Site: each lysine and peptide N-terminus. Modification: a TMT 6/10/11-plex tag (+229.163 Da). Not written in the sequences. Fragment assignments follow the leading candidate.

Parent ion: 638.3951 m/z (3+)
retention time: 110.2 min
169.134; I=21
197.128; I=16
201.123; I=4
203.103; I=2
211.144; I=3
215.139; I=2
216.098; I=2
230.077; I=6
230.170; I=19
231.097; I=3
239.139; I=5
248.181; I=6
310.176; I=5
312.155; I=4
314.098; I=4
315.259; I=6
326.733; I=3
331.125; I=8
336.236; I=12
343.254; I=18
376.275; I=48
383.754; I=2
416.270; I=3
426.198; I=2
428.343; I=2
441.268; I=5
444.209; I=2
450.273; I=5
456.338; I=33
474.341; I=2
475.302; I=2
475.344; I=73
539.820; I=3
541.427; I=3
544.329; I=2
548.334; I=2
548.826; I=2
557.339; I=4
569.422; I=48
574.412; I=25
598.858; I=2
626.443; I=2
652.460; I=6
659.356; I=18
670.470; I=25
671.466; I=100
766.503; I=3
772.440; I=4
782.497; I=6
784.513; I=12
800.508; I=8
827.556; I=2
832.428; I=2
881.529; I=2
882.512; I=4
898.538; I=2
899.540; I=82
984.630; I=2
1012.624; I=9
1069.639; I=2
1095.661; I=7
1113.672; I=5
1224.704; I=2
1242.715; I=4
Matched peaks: y1 +K at 376.275; y2 +V at 475.344; y3 +V at 574.412; y4 +P at 671.466; y4²⁺ at 336.236; y5 +E at 800.508; b1 +I at 343.254; b2 +L at 456.338; b3 +L at 569.422; b4 +T at 670.470; b5 +N at 784.513; b6 +D at 899.540; b7 +L at 1012.624; b8 +T at 1113.672; b9 +E at 1242.715; y5-H2O at 782.497; b4-H2O at 652.460; b5-H2O at 766.503; b6-H2O at 881.529; b6-NH3 at 882.512; b8-H2O at 1095.661; b9-H2O at 1224.704; a1 at 315.259; a2 at 428.343; a3 at 541.427; a7 at 984.630; int(PV-CO) at 169.134; int(PV) at 197.128; int(TE-CO) at 203.103; int(LT) at 215.139; int(TN) at 216.098; int(ND) at 230.077; int(TE) at 231.097; int(TND) at 331.125; int(LTND) at 444.209; cleaved tag at 230.170
Ranking:
1. ILLTNDLTEPVVK - 99%
Mass error: -0.8 ppm
Share of listed intensity explained: 86%
Bond coverage: 12 of 12
Protein's organism: Drosophila melanogaster
Precursor neutral mass: 1912.163 Da

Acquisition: Organism: Drosophila melanogaster. Sample details: run type: fraction series; strain: w1118; material: thorax (skeletal muscle), male; mixed conditions: age 1 week and 8 weeks; fraction: 6. enzyme=trypsin. These are HCD spectra acquired on Orbitrap Fusion.